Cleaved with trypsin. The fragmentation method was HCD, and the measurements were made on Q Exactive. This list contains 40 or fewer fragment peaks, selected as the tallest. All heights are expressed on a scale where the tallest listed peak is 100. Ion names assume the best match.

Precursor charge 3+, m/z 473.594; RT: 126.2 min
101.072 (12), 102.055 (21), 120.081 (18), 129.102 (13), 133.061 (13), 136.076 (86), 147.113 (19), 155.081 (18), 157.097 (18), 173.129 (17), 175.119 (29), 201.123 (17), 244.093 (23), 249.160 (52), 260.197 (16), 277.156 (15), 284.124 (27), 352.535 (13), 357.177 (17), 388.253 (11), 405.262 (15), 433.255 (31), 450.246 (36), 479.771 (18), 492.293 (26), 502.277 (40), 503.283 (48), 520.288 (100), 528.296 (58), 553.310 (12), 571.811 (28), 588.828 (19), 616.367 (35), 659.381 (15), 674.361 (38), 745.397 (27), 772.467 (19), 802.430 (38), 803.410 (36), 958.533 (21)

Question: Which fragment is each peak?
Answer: y1 +K = 147.113, y2 +I = 260.197, y3 +Q = 388.253, y4 +D = 503.283, y5 +L = 616.367, y7 +GE = 802.430, y8++ +P = 450.246, b3 +RYL = 433.255, b4 +S = 520.288, b6 +PG = 674.361, b7 +E = 803.410, y1-H2O = 129.102, b4-H2O = 502.277, a3 = 405.262, a4 = 492.293, internal PG = 155.081, internal LS-CO = 173.129, internal LS = 201.123, internal DQ = 244.093, internal YL-CO = 249.160, internal YL = 277.156, internal PGE = 284.124, internal LDQ = 357.177, imm(Q) = 101.072, imm(E) = 102.055, imm(Y) = 136.076

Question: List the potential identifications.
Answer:
* RYLSPGELDQIK - secure, 99%

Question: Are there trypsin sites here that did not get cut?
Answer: The missed-cleavage count is 1, with no cut after R1.